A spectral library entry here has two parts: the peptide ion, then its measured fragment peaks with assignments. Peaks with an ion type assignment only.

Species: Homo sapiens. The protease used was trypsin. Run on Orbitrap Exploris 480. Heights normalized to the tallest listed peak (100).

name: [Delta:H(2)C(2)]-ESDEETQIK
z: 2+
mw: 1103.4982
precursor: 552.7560
# Ion m/z, RA %, ion
215.104, 100, a2
862.416, 75, y7
747.389, 49, y6
147.112, 48, y1
489.304, 43, y4
618.346, 37, y5
243.098, 32, b2
260.197, 27, y2
358.127, 24, b3
340.117, 22, b3-18
729.376, 21, y6-18
616.211, 15, b5
844.403, 13, y7-18
374.120, 12, int DEE
949.447, 11, y8
699.242, 10, b6-18
$$$$
Conf.: 90%

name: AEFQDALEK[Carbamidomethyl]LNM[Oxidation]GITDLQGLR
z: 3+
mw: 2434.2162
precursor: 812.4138
# Ion m/z, RA %, ion
120.081, 100, immonium F
802.442, 77, y7
972.550, 54, y9
201.089, 53, b2
173.090, 42, a2
980.513, 39, y17^2
1233.626, 34, y11
586.367, 31, y5
1169.630, 31, y11-64
276.134, 27, int FQ
766.419, 25, y13^2
1346.713, 25, y12
922.998, 22, y16^2
1282.718, 22, y12-64
830.938, 22, y14^2
1036.028, 20, y18-17^2
887.483, 20, y15^2
1055.587, 15, y10-64
948.516, 15, y17-64^2
175.119, 15, y1
391.161, 14, int FQD
345.224, 13, y3
734.413, 11, y13-64^2
$$$$
Conf.: 85%